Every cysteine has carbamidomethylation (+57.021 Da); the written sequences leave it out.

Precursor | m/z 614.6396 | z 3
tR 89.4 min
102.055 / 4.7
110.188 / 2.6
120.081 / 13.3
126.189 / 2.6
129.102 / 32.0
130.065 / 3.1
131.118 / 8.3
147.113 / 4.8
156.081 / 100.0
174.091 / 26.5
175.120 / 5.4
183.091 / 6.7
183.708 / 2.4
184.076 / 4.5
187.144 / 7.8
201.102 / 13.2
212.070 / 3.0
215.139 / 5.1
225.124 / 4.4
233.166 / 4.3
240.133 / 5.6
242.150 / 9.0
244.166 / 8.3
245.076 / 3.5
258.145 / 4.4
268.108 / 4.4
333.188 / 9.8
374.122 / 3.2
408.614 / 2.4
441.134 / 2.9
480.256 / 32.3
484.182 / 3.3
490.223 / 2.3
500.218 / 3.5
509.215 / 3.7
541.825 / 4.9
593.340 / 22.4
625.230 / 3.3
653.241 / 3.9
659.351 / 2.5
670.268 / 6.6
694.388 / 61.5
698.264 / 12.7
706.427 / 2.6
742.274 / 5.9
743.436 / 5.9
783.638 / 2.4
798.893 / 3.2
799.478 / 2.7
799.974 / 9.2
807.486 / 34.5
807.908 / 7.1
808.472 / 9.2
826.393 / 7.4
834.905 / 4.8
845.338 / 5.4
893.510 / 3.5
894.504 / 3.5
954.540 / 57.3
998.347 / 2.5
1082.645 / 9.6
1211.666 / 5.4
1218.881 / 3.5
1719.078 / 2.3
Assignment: [Acetyl]-WGTDEEKFITIFGTR, 99%
Matched intensity: 49%
Backbone bonds with an ion: 9 of 14
Organism: Homo sapiens
Stretches of unproven order: W1-E5, G13-T14
Marked peaks:
mz,ion
102.055,immonium E
120.081,immonium F
175.120,y1
187.144,internal IT-CO
201.102,a1
215.139,internal IT
240.133,internal EK-H2O
245.076,internal DE
258.145,internal EK
268.108,b2-H2O
333.188,y3
374.122,internal DEE
480.256,y4
484.182,b4-H2O
509.215,b8-H2O²⁺
541.825,y9²⁺
593.340,y5
694.388,y6
742.274,b6-H2O
798.893,y14-NH3²⁺
807.486,y7
954.540,y8
1082.645,y9
1211.666,y10

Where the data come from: The sample analysed here came from Homo sapiens. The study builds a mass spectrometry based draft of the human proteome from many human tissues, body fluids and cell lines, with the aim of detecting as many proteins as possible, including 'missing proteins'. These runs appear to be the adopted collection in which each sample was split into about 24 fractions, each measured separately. Protein cleavage by trypsin. The method of fragmentation was HCD.